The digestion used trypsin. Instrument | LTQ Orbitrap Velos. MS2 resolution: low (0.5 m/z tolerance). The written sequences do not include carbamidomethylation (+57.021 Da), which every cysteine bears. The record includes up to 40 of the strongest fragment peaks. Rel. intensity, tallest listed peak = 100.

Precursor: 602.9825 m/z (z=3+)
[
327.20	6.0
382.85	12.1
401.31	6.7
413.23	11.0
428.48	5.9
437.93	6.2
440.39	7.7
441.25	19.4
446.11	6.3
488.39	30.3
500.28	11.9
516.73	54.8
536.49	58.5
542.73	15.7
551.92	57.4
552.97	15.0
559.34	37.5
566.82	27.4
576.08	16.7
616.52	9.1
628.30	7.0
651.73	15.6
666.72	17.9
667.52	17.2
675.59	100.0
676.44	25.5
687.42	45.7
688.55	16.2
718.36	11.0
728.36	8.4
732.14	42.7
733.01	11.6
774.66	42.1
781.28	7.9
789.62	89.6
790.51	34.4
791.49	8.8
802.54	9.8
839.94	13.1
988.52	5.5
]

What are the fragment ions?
{"y3": 401.31, "y4": 488.39, "y5": 559.34, "y6": 687.42, "y7": 802.54, "y9^2": 536.49, "y11^2": 675.59, "y12^2": 732.14, "y13^2": 789.62, "y14^2": 839.94, "b3-H2O": 327.20, "b4-H2O": 440.39, "b4-NH3": 441.25, "b6-H2O": 718.36, "b7-H2O^2": 437.93, "b8-NH3": 988.52, "b9-H2O^2": 551.92, "y6 13C": 688.55}

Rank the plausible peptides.
QTDLYDRIDQASLLR - 0.99

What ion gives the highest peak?
m/z 675.59 is y11^2: the last 11 residues (YDRIDQASLLR), charge 2+.

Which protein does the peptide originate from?
Protein SHORT ROOT IN SALT MEDIUM 1 (RSA1, F4IS91), residues 190 to 204 (other genes whose proteins hold it: 4).

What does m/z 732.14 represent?
At m/z 732.14: y12^2, corresponding to the last 12 residues (LYDRIDQASLLR), charge 2+.

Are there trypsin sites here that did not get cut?
Missed after R7; count 1.